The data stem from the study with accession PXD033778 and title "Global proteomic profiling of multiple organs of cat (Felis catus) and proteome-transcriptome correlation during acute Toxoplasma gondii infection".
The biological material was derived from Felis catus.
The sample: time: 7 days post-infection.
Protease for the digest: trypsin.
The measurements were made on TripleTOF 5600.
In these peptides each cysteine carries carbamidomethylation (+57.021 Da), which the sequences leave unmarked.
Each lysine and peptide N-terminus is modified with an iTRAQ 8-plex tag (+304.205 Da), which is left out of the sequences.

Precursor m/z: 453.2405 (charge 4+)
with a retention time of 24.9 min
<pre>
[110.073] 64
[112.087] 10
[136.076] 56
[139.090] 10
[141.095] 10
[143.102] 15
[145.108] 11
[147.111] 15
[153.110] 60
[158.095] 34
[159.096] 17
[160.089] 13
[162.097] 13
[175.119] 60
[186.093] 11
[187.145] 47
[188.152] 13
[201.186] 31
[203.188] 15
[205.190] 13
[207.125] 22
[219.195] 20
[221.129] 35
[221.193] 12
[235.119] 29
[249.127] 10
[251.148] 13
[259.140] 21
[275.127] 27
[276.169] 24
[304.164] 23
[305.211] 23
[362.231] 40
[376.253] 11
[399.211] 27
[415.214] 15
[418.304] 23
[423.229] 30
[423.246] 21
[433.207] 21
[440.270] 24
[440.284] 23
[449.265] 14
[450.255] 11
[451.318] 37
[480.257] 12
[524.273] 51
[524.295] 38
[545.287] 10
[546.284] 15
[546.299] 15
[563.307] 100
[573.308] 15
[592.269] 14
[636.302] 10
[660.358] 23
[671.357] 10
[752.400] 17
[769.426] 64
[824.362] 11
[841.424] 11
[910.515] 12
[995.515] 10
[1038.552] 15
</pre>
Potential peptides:
* GSNPHLQTFTFTR (0.99)
Mods: only the fixed ones | Elemental formula: C74[13C]7H124N23[15N]O23 | Calculated mass: 1808.9476 Da | Mass error: -8.1 ppm | Backbone bonds with an ion: 12 of 12 | Observed mass: 1808.933 Da
Fragment ions:
<pre>
[110.073] 64 <immonium H>
[112.087] 10 <immonium R-NH3>
[136.076] 56 <n/a>
[139.090] 10 <n/a>
[141.095] 10 <n/a>
[143.102] 15 <n/a>
[145.108] 11 <n/a>
[147.111] 15 <n/a>
[153.110] 60 <n/a>
[158.095] 34 <y1-NH3>
[159.096] 17 <n/a>
[160.089] 13 <n/a>
[162.097] 13 <n/a>
[175.119] 60 <y1>
[186.093] 11 <n/a>
[187.145] 47 <n/a>
[188.152] 13 <n/a>
[201.186] 31 <n/a>
[203.188] 15 <n/a>
[205.190] 13 <n/a>
[207.125] 22 <n/a>
[219.195] 20 <n/a>
[221.129] 35 <n/a>
[221.193] 12 <n/a>
[235.119] 29 <n/a>
[249.127] 10 <n/a>
[251.148] 13 <n/a>
[259.140] 21 <y2-NH3>
[275.127] 27 <n/a>
[276.169] 24 <y2>
[304.164] 23 <n/a>
[305.211] 23 <tag ion>
[362.231] 40 <b1>
[376.253] 11 <n/a>
[399.211] 27 <b5^2+>
[415.214] 15 <n/a>
[418.304] 23 <n/a>
[423.229] 30 <y3>
[423.246] 21 <n/a>
[433.207] 21 <n/a>
[440.270] 24 <n/a>
[440.284] 23 <n/a>
[449.265] 14 <b2>
[450.255] 11 <n/a>
[451.318] 37 <n/a>
[480.257] 12 <int(HLQT)>
[524.273] 51 <y4>
[524.295] 38 <n/a>
[545.287] 10 <n/a>
[546.284] 15 <b3-NH3>
[546.299] 15 <n/a>
[563.307] 100 <b3>
[573.308] 15 <n/a>
[592.269] 14 <n/a>
[636.302] 10 <n/a>
[660.358] 23 <b4>
[671.357] 10 <y5>
[752.400] 17 <n/a>
[769.426] 64 <n/a>
[824.362] 11 <n/a>
[841.424] 11 <n/a>
[910.515] 12 <b6>
[995.515] 10 <y8-H2O>
[1038.552] 15 <b7>
</pre>